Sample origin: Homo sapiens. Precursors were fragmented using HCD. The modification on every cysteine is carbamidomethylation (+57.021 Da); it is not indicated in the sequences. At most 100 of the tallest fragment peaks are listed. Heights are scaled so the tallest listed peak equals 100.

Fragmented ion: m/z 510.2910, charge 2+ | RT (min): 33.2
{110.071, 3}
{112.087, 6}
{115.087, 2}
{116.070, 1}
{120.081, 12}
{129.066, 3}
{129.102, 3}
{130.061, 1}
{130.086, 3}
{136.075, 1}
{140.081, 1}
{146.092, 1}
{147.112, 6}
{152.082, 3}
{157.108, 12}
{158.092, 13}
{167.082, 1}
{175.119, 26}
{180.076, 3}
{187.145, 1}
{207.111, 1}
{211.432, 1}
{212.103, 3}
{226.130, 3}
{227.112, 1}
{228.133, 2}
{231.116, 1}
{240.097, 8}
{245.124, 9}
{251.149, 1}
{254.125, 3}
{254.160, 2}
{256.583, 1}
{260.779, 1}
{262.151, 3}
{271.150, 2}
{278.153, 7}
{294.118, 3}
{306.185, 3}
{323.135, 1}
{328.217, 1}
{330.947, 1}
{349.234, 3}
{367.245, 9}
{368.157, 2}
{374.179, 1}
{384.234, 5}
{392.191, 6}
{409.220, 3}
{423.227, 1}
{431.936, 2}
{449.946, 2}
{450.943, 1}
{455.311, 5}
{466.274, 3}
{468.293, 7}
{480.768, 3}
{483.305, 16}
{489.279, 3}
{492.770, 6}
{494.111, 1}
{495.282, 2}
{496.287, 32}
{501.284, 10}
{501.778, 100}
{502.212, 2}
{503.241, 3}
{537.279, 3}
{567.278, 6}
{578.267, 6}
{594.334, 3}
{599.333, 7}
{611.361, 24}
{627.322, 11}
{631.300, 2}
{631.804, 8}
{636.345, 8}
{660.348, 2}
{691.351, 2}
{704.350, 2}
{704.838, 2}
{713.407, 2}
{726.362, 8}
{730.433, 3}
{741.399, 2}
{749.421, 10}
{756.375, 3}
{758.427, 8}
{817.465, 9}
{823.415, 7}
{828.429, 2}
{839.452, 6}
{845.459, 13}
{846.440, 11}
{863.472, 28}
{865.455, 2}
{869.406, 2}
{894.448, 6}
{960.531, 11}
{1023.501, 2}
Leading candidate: RNLVQFSR (confidence 0.99)
Mods: none | Elemental formula: C44H74N16O12 | Monoisotopic mass: 1018.5672 Da | Share of listed intensity explained: 59% | Backbone bonds with an ion: 7 of 7 | Protein's organism: Homo sapiens | Order not shown by the fragments: none
Peak assignments:
- precursor-NH3++, 501.778
- y7, 863.472
- y1, 175.119
- b5, 611.361
- b4, 483.305
- b7, 845.459
- y1-NH3, 158.092
- immonium F, 120.081
- y1-H2O, 157.108
- y7-NH3, 846.440
- precursor-H2O++, 501.284
- y6, 749.421
- y2-NH3, 245.124
- a7, 817.465
- b6, 758.427
- y5, 636.345
- immonium R-NH3, 112.087
- y3-NH3, 392.191
- b3, 384.234
- a4, 455.311
- y4, 537.279
- y2, 262.151
- b5-NH3, 594.334
- a6, 730.433
- b5++, 306.185
- b2-NH3, 254.125
- y3, 409.220
- b4-NH3, 466.274
- b7-NH3, 828.429
- b2, 271.150
- b6-NH3, 741.399
- int. NL, 228.133